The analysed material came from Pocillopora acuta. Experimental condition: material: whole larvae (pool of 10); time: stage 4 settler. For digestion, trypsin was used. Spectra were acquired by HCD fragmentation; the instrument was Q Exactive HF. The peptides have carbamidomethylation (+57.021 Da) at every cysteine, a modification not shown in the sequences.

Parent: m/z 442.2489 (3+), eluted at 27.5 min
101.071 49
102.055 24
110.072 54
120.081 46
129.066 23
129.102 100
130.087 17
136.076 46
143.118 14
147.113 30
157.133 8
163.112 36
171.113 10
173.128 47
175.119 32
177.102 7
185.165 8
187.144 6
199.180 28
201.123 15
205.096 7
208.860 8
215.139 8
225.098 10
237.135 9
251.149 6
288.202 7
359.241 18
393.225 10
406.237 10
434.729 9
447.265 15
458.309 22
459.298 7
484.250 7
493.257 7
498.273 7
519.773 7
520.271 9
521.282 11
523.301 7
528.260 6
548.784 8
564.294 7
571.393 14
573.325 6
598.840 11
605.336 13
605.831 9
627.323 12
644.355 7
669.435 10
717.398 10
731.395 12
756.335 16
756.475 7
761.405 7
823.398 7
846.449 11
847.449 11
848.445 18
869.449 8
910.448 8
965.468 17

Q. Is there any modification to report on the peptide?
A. Modifications to report: none.

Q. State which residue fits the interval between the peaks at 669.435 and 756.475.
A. Observed difference: 87.040. Matching residue: serine (S). Residue mass: 87.032.

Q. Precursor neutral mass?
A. The value is 1323.725 Da, the product of (m/z − 1.00728) and 3.

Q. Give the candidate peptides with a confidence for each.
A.
* GAGFVHSPLLAQK (0.99)

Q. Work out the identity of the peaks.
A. a2 101.071 | immonium H 110.072 | immonium F 120.081 | b2 129.066 | y1-H2O 129.102 | y1-NH3 130.087 | y1 147.113 | y8 2+ 447.265 | y4 459.298 | y11 2+ 598.840 | y6 669.435 | y7 756.475 | b9-H2O 848.445
Apparently also in the isolation window: NRLNEELVAIR (3+), giving y1 175.119 | y2 288.202 | y3 359.241 | y4 458.309 | y5 571.393 | b5 627.323 | b7 869.449